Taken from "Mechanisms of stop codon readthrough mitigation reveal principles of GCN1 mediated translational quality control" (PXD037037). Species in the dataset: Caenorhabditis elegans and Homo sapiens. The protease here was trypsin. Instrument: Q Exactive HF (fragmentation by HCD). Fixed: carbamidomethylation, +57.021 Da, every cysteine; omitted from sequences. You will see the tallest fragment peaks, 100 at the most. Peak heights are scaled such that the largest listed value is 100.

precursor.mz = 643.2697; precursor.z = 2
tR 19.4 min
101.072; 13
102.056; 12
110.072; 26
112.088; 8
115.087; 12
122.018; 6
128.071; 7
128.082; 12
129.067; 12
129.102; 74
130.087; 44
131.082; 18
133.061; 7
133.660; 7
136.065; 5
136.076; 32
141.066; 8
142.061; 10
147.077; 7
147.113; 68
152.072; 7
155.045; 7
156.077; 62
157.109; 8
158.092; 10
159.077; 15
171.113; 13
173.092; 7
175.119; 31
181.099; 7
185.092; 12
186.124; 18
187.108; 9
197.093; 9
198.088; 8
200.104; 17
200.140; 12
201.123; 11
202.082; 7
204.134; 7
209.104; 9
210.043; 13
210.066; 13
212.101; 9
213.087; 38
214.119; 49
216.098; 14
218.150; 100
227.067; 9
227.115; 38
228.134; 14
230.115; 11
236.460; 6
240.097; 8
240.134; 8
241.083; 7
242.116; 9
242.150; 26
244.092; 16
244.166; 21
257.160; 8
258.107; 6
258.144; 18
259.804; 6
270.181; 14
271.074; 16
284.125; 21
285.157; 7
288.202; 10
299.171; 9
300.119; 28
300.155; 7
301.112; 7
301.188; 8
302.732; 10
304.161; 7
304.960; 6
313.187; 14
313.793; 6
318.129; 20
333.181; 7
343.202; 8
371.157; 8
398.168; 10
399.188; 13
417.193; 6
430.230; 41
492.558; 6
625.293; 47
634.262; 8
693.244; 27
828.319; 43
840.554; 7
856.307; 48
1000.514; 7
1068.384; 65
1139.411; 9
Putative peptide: unassigned
Measured neutral mass: 1284.525 Da